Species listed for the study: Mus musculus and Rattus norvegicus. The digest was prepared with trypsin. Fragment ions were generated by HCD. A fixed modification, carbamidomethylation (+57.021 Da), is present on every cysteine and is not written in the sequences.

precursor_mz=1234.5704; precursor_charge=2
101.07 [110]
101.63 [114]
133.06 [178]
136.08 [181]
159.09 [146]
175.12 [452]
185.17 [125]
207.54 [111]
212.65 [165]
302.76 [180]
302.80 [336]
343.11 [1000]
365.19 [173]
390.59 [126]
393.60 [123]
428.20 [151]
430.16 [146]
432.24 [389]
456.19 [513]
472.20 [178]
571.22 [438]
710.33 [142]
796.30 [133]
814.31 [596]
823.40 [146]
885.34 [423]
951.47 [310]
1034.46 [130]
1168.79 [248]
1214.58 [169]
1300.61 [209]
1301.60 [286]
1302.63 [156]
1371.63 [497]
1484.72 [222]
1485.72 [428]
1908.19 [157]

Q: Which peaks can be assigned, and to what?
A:
ion	m/z
b3	343.11
b7	814.31
b4	456.19
y11	1371.63
y1	175.12
b5	571.22
b8	885.34
y3	432.24
y7	951.47
y10 isotope	1301.60
y12	1484.72
y10	1300.61
imm. Y	136.08
int. LDQD	472.20
a4	428.20
imm. W	159.09
y6	823.40
int. DQDA	430.16
y5	710.33
b7-H2O	796.30
imm. Q	101.07

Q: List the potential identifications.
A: [Gln->pyro-Glu]-QACLDQDAVIASFDQLYDAWR
ID confidence: confident
Other candidates: n/a